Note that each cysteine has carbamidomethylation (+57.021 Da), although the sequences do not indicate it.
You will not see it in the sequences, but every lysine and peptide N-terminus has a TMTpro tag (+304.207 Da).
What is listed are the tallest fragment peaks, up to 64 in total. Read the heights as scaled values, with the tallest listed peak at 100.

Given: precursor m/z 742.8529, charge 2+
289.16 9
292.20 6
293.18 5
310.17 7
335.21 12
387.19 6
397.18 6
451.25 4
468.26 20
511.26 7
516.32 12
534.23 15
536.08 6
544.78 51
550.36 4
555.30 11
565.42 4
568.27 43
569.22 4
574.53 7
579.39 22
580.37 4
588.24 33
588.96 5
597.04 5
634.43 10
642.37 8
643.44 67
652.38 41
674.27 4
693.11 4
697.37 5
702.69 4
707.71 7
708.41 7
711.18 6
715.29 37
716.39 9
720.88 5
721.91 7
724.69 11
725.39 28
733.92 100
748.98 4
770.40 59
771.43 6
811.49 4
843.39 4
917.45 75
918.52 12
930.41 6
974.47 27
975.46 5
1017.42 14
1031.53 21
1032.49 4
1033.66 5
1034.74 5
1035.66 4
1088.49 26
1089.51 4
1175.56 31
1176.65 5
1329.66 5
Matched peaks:
m/z 310.17: y(2)
m/z 397.18: y(3)
m/z 511.26: y(5)
m/z 568.27: y(6)
m/z 715.29: y(7)
m/z 843.39: y(8)
m/z 930.41: y(9)
m/z 1017.42: y(10)
m/z 468.26: b(1)
m/z 555.30: b(2)
m/z 642.37: b(3)
m/z 770.40: b(4)
m/z 917.45: b(5)
m/z 974.47: b(6)
m/z 1031.53: b(7)
m/z 1088.49: b(8)
m/z 1175.56: b(9)
m/z 292.20: y(2)-H2O
m/z 550.36: y(6)-H2O
m/z 697.37: y(7)-H2O
m/z 733.92: p-H2O²⁺
m/z 569.22: y(6)+i
m/z 716.39: y(7)+i
m/z 771.43: b(4)+i
m/z 918.52: b(5)+i
m/z 975.46: b(6)+i
m/z 1032.49: b(7)+i
m/z 1089.51: b(8)+i
m/z 1176.65: b(9)+i
Peptide call: YSSQFGGGSQY (confidence 99%)
PTMs: only the fixed ones | Molecular formula: C60[13C]7H94N14[15N]2O22 | Theoretical neutral mass: 1483.6904 Da | Backbone bonds with an ion: 9 of 10 | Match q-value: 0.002 | Source protein: Eukaryotic translation initiation factor 3 subunit D (EIF3D, O15371) | Observed mass: 1483.691 Da | Cleavage: one end was not made by the enzyme

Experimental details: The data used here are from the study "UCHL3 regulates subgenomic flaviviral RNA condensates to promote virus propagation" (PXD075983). Material from Homo sapiens was analysed. Sample details: strain: HEK293; material: streptavidin pulldown of cell lysate; extract: biotinylated proteins (BASU proximity labelling, streptavidin enrichment); mixed conditions: ZIKV sfRNA-BoxB or control RNA motif, Zika virus or mock infection. Digested with trypsin. Measured on Q Exactive HF (CID). Fragment tolerance: 0.5 m/z.